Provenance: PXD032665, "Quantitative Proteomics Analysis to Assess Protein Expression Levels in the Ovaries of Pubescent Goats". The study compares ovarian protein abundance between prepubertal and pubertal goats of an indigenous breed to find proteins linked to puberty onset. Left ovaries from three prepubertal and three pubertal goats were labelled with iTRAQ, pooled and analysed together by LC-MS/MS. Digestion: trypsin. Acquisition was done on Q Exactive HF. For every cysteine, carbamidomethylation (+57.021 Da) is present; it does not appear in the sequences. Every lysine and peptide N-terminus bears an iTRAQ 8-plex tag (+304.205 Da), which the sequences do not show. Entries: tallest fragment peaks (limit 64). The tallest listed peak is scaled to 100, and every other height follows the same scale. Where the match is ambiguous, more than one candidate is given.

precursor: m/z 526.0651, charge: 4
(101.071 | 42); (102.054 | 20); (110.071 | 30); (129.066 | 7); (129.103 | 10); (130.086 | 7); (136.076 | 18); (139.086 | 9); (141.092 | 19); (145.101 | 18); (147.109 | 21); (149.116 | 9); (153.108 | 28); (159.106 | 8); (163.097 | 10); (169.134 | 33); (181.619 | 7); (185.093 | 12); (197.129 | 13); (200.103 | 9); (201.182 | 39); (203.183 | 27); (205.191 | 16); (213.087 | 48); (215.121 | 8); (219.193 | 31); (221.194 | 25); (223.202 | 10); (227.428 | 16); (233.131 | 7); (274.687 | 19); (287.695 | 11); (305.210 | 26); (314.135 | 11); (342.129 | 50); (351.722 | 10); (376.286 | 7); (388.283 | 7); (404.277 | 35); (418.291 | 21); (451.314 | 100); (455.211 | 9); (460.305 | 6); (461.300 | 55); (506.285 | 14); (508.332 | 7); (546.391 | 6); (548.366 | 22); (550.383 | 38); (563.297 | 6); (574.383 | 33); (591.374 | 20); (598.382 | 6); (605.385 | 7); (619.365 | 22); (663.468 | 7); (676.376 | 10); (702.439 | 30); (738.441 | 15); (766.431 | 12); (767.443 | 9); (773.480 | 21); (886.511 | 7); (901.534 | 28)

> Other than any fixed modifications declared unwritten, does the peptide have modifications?
No, there is none to report.

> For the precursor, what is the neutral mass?
Take the m/z, subtract 1.00728, multiply what remains by 4, and you get 2100.231 Da.

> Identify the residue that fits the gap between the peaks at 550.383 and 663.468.
The interval measures 113.085 and matches leucine or isoleucine (L/I), residue mass 113.084.

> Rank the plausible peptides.
* VGLQAQPVPDEIVK: 0.99

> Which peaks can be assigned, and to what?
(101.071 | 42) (Q immonium); (102.054 | 20) (E immonium); (110.071 | 30) (?); (129.066 | 7) (?); (129.103 | 10) (?); (130.086 | 7) (?); (136.076 | 18) (?); (139.086 | 9) (?); (141.092 | 19) (?); (145.101 | 18) (?); (147.109 | 21) (?); (149.116 | 9) (?); (153.108 | 28) (?); (159.106 | 8) (?); (163.097 | 10) (?); (169.134 | 33) (?); (181.619 | 7) (?); (185.093 | 12) (?); (197.129 | 13) (?); (200.103 | 9) (?); (201.182 | 39) (?); (203.183 | 27) (?); (205.191 | 16) (?); (213.087 | 48) (?); (215.121 | 8) (?); (219.193 | 31) (?); (221.194 | 25) (?); (223.202 | 10) (?); (227.428 | 16) (?); (233.131 | 7) (?); (274.687 | 19) (?); (287.695 | 11) (?); (305.210 | 26) (tag ion); (314.135 | 11) (?); (342.129 | 50) (int. PDE); (351.722 | 10) (?); (376.286 | 7) (a1); (388.283 | 7) (?); (404.277 | 35) (b1); (418.291 | 21) (?); (451.314 | 100) (y1); (455.211 | 9) (int. PDEI); (460.305 | 6) (?); (461.300 | 55) (b2); (506.285 | 14) (?); (508.332 | 7) (?); (546.391 | 6) (a3); (548.366 | 22) (?); (550.383 | 38) (y2); (563.297 | 6) (?); (574.383 | 33) (b3); (591.374 | 20) (?); (598.382 | 6) (?); (605.385 | 7) (?); (619.365 | 22) (?); (663.468 | 7) (y3); (676.376 | 10) (?); (702.439 | 30) (b4); (738.441 | 15) (?); (766.431 | 12) (?); (767.443 | 9) (?); (773.480 | 21) (b5); (886.511 | 7) (?); (901.534 | 28) (b6)

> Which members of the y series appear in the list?
y1, y2 and y3.

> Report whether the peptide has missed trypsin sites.
Missed sites: 0.